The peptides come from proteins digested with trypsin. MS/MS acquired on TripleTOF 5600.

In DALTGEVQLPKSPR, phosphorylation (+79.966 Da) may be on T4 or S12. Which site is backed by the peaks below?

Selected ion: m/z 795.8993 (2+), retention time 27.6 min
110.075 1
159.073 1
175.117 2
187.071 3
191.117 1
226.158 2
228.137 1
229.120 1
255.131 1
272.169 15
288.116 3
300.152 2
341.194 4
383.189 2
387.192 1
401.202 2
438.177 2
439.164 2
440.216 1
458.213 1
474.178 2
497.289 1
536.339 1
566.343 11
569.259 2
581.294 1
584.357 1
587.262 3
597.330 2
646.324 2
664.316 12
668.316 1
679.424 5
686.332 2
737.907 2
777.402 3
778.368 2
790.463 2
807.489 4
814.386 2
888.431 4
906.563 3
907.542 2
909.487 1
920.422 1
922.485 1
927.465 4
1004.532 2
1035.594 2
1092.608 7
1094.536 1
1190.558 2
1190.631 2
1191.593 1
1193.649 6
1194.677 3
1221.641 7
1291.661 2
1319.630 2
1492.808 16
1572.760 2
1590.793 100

The answer is S12, corresponding to DALTGEVQLPKS[Phospho]PR. S12 accounts for b6 at 587.262, y5 at 664.316 and b9 at 927.465, which T4 cannot do.

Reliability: 0.99
Ions assigned: 159.073 (a2), 175.117 (y1), 187.071 (b2), 272.169 (y2), 288.116 (internal TGE), 300.152 (b3), 341.194 (y3-H3PO4), 383.189 (b4-H2O), 401.202 (b4), 439.164 (y3), 440.216 (b5-H2O), 566.343 (y5-H3PO4), 569.259 (b6-H2O), 587.262 (b6), 597.330 (y11-H3PO4++), 646.324 (y11++), 664.316 (y5), 668.316 (b7-H2O), 679.424 (y6-H3PO4), 686.332 (b7), 777.402 (y6), 807.489 (y7-H3PO4), 814.386 (b8), 888.431 (y7-NH3), 906.563 (y8-H3PO4), 927.465 (b9), 1004.532 (y8), 1035.594 (y9-H3PO4), 1092.608 (y10-H3PO4), 1193.649 (y11-H3PO4), 1221.641 (b12-H3PO4), 1291.661 (y11), 1319.630 (b12)